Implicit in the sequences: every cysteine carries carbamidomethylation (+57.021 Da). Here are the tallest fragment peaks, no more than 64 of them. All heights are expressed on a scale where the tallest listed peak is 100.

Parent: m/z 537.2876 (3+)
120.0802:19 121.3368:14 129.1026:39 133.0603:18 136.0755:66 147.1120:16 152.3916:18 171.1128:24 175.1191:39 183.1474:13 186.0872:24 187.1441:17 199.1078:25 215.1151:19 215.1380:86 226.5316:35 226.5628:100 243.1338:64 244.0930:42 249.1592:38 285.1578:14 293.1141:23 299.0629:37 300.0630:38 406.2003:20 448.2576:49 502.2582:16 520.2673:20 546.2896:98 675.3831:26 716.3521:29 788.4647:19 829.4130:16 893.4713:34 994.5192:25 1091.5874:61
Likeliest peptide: LEYLPTTDTKPGFK
How sure: 99%
Chemical formula: C75H116N16O23
Bond coverage: 7 of 13
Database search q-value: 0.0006
Protein match: Nucleosome assembly protein (FOMPIDRAFT_1025608, S8F241)
Location: 202-215
Neutral mass: 1608.841 Da
Fragment annotation:
mz,ion
120.0802,immonium F
129.1026,y1-H2O
136.0755,immonium Y
147.1120,y1
171.1128,int PT-CO
199.1078,int PT
215.1380,a2
243.1338,b2
293.1141,int EY
406.2003,b3
448.2576,y4
546.2896,y10²⁺
893.4713,y8
994.5192,y9
1091.5874,y10

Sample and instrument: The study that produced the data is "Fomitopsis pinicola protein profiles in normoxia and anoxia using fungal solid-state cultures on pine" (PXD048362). Source organism: Fomitopsis pinicola. Proteins were proteolysed with trypsin. The spectra were recorded on Orbitrap Exploris 480.